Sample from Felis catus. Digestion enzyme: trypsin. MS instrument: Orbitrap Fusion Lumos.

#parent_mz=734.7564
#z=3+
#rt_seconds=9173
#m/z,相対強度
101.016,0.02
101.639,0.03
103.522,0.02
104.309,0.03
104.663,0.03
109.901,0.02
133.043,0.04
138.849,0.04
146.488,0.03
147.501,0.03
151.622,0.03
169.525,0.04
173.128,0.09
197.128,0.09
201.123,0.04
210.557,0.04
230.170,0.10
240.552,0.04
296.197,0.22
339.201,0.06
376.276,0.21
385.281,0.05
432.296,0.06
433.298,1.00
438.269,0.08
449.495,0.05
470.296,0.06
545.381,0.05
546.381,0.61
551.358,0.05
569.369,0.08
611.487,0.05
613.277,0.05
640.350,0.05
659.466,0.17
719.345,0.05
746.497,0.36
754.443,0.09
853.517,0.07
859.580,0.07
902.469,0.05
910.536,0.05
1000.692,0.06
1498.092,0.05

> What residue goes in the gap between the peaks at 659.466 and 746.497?
Delta = 87.031; match: serine (S) (residue mass 87.032).

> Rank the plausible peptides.
1. ITVVGVGQVGMAC[+57.0215]AISILGK[+229.1629] - 99%

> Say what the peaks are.
133.043 → imm C(cam)
173.128 → int TV-CO
197.128 → b2-H2O
201.123 → int TV
230.170 → whole tag
296.197 → b3-H2O
376.276 → y1
433.298 → y2
470.296 → b5
546.381 → y3
551.358 → b6-H2O
569.369 → b6
659.466 → y4
746.497 → y5
754.443 → b8
853.517 → b9
859.580 → y6
910.536 → b10

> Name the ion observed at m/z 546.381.
mz=546.381; ion=y3; description=the last 3 residues (LGK), charge 1+

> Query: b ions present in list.
b5, b6, b8, b9 and b10.